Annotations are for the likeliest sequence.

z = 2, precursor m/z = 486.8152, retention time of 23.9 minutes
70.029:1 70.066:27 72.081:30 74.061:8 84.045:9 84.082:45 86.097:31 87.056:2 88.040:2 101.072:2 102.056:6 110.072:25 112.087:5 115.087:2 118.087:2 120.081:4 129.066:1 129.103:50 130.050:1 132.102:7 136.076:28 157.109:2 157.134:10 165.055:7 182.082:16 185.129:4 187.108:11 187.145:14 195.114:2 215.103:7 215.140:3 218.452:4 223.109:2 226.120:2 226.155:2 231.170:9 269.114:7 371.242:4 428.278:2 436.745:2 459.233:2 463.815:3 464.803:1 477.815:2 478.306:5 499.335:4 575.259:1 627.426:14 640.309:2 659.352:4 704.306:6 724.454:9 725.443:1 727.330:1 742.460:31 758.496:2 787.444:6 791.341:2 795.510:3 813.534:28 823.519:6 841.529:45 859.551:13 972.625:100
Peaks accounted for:
132.10 → y1+
231.17 → y2+
758.50 → y6+
215.14 → b2+
371.24 → b3+
499.34 → b4+
742.46 → b6+
841.53 → b7+
724.45 → b6-H2O+
823.52 → b7-H2O+
74.06 → a1+
187.15 → a2+
813.53 → a7+
477.82 → parent-H2O++
478.31 → parent-NH3++
972.63 → parent+
72.08 → imm V
84.08 → imm K-NH3
86.10 → imm L/I
88.04 → imm D
112.09 → imm R-NH3
Proposed sequence: TLRKKDVL 99%
Mods: none; Molecular formula: C43H81N13O12; Calculated mass: 971.6128 Da; Explained intensity: 57%; Bond coverage: 5 of 7; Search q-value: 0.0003; Neutral mass: 971.616 Da; Residues whose order the peaks leave open: T1-L2, K5-D6

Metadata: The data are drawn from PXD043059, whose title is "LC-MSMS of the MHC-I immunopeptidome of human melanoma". The sample originates from Homo sapiens. Sample conditions: extract: MHC class I immunoprecipitated peptides. Keep in mind that nobody digested this sample with a protease before measuring it. Instrument for these spectra: orbitrap.